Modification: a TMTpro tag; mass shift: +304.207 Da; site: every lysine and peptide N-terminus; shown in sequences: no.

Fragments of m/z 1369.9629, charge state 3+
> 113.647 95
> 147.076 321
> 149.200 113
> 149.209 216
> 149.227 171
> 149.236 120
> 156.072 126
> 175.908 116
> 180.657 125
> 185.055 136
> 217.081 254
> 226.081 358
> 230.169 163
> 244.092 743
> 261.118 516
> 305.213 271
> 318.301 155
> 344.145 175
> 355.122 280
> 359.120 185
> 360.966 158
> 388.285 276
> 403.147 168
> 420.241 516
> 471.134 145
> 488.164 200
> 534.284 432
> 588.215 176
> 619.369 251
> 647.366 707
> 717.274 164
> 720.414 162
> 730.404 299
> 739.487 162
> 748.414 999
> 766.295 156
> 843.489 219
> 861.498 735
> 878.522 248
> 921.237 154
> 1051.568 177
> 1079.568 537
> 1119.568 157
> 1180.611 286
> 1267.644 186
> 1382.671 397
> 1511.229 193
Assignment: DNLTLW(diox)TSDM(ox)QGDGEEQNKEALQDVEDENQ
Confidence: weak, 40%
Matched peaks:
147.076: y1
244.092: y2-NH3
261.118: y2
305.213: cleaved tag
344.145: int. DVE
359.120: int. DEN
420.241: b1
488.164: y4-NH3
534.284: b2
619.369: a3
647.366: b3
720.414: a4
730.404: b4-H2O
748.414: b4
843.489: b5-H2O
861.498: b5
1051.568: a6
1079.568: b6
1180.611: b7
1267.644: b8
1382.671: b9

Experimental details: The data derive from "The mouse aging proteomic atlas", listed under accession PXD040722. Organism(s): Mus musculus. Sample details: strain: C57BL/6J; genotype: wild type; mixed in run: ages 6, 15, 24 and 30 months. Proteins were proteolysed with trypsin. Tandem mass spectra were obtained on Orbitrap Fusion Lumos.